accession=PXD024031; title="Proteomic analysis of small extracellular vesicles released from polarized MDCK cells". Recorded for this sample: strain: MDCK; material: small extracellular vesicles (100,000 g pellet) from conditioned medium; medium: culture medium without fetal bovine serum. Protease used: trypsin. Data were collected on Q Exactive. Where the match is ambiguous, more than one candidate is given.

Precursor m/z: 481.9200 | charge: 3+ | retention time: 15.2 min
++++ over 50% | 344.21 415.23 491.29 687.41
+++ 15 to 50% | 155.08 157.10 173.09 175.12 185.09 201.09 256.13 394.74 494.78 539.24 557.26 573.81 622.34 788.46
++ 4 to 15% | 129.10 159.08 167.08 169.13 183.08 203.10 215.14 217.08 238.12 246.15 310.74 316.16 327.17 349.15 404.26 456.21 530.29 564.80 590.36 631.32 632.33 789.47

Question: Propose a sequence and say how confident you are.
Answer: EAPSAAETPVSTKR (prob. 99%)

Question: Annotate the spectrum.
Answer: 157.10 internal PS-CO, 159.08 internal SA, 167.08 internal PS-H2O, 173.09 a2, 175.12 y1, 183.08 b2-H2O, 185.09 internal PS, 201.09 b2, 238.12 internal APS-H2O, 246.15 y4++, 256.13 internal APS, 327.17 internal APSA, 344.21 y6++, 394.74 y7++, 404.26 y3, 415.23 y12+++, 456.21 b5, 491.29 y4, 494.78 y9++, 530.29 y10++, 557.26 internal PSAAET, 564.80 y11-H2O++, 573.81 y11++, 590.36 y5, 622.34 y12++, 687.41 y6, 788.46 y7